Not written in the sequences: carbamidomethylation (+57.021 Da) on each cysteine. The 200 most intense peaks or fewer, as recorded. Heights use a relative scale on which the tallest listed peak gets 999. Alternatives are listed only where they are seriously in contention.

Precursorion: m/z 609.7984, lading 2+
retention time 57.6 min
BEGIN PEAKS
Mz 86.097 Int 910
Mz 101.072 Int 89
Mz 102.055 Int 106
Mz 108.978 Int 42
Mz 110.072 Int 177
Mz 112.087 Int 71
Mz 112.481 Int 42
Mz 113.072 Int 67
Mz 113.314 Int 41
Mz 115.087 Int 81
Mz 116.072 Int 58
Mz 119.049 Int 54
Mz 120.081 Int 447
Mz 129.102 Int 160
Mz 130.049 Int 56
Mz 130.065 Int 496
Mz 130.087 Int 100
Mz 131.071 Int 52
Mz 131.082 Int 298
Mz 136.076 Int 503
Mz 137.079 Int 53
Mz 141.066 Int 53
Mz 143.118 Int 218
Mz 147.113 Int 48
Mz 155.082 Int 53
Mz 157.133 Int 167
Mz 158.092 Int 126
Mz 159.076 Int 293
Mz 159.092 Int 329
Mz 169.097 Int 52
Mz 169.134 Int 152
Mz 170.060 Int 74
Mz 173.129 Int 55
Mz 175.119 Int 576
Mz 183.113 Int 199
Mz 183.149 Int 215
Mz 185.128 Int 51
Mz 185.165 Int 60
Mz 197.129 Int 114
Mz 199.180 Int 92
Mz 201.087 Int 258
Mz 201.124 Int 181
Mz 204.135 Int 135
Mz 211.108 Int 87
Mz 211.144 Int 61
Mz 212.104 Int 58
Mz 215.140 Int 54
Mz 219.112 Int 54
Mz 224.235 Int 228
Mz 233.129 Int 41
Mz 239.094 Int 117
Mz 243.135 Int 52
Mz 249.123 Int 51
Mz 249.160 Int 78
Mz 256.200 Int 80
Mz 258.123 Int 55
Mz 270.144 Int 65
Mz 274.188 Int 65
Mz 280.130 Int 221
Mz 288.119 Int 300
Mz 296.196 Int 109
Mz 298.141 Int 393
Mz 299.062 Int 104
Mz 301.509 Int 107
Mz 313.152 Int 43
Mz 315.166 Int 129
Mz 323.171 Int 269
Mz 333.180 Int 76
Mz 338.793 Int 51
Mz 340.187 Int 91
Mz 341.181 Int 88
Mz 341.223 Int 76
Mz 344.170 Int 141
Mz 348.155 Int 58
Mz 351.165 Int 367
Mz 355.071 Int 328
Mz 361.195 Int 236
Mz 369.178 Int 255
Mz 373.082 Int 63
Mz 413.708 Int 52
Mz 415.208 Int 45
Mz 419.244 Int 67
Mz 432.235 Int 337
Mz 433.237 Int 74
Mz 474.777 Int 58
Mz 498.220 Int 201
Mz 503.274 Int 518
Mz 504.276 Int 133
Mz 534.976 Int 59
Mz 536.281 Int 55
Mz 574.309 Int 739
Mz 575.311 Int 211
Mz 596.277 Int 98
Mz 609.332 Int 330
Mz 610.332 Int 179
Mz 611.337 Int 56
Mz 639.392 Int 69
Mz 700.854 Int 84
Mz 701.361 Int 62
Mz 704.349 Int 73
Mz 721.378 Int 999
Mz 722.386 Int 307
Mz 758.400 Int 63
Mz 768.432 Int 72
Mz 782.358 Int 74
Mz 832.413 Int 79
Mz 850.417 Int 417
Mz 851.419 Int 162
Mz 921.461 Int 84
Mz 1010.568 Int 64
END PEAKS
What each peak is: [(175.119, "y(1) +R"), (361.195, "y(2) +W"), (432.235, "y(3) +A"), (503.274, "y(4) +A"), (574.309, "y(5) +A"), (721.378, "y(6) +F"), (850.417, "y(7) +E"), (921.461, "y(8) +A"), (211.108, "b(2) +[-17.0265]-QV"), (298.141, "b(3) +S"), (369.178, "b(4) +A"), (498.220, "b(5) +E"), (158.092, "y(1)-NH3"), (344.170, "y(2)-NH3"), (415.208, "y(3)-NH3"), (704.349, "y(6)-NH3"), (832.413, "y(7)-H2O"), (280.130, "b(3)-H2O"), (351.165, "b(4)-H2O"), (183.113, "a(2)"), (270.144, "a(3)"), (341.181, "a(4)"), (131.082, "SA-CO internal"), (141.066, "SA-H2O internal"), (159.076, "SA internal"), (201.087, "AE internal"), (219.112, "FA internal"), (258.123, "AW internal"), (288.119, "SAE internal"), (348.155, "AEF internal"), (101.072, "Imm-Q"), (102.055, "Imm-E"), (112.087, "Imm-R-NH3"), (120.081, "Imm-F"), (159.092, "Imm-W"), (433.237, "y(3) M+1"), (504.276, "y(4) M+1"), (575.311, "y(5) M+1"), (722.386, "y(6) M+1"), (851.419, "y(7) M+1")]
Peptide call: [-17.0265]-QVSAEFAAAWR
P(correct): 0.99
Other possibilities: none close
PTMs: cyclisation to pyroglutamate on the N-terminus
Formula: C56H79N15O16
Cleavages seen: 9 of 10
Protein match: FMN dependent NADH:quinone oxidoreductase (azoR, A0ABY6IFV2)
Location: 19-29
Neutral mass: 1217.582 Da

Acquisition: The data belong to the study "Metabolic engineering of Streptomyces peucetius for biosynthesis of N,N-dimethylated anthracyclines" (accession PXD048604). Organism: Streptomyces peucetius subsp. caesius. The protease used was trypsin. Spectra were acquired by HCD fragmentation; the instrument was Q Exactive HF.